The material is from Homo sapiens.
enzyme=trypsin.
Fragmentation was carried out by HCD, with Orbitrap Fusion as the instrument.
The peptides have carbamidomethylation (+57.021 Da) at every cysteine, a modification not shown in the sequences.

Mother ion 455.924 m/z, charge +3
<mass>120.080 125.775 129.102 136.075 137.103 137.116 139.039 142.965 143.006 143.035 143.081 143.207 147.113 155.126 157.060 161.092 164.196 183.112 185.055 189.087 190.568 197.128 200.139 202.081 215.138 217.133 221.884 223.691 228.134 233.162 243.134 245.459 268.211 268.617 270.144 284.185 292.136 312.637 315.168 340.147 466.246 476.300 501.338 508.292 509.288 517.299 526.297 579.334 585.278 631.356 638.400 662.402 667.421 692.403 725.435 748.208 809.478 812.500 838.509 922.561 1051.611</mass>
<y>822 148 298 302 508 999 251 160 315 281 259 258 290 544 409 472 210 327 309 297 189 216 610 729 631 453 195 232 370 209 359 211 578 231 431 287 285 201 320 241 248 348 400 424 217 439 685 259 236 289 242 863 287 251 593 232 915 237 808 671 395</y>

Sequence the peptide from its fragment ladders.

Precursor neutral mass is 1364.750 Da (m/z 455.924, charge state 3+).

Reading the y ions from the C-terminus, with water plus a proton (19.018) as the start:
y1 155.126: +136.108 = K(+8.01)
y2 268.211: +113.085 = L/I
y4 526.297: +258.086 = tentatively E + E
y5 662.402: +136.105 = K(+8.01)
y6 809.478: +147.076 = F
y7 922.561: +113.083 = L/I
y8 1051.611: +129.050 = E
From the final y ion to the full peptide (MH+): 314.15 = perhaps Q + W (order unknown)

Beginning at a proton (1.007), read the b ions from the N-terminus:
b2 202.081: +201.074 = perhaps N + S (order unknown)
b3 315.168: +113.087 = L/I

Result: [201.074 Da]LELFK(+8)[258.086 Da]LK(+8), incomplete where a mass is shown. Leu and Ile weigh the same, so both are written L.

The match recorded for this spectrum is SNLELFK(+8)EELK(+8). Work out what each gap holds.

201.074 Da is SN, whose residues add up to 201.075.
258.086 Da is EE, whose residues add up to 258.085.
The whole peptide comes to 1364.752 Da, against 1364.750 measured.

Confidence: very high, 99%
Interpreted peaks: 155.126 -> y1 | 268.211 -> y2 | 526.297 -> y4 | 662.402 -> y5 | 809.478 -> y6 | 922.561 -> y7 | 1051.611 -> y8 | 202.081 -> b2 | 315.168 -> b3 | 137.116 -> y1-H2O | 508.292 -> y4-H2O | 517.299 -> y8-H2O++ | 631.356 -> y10-NH3++ | 185.055 -> b2-NH3 | 120.080 -> imm. F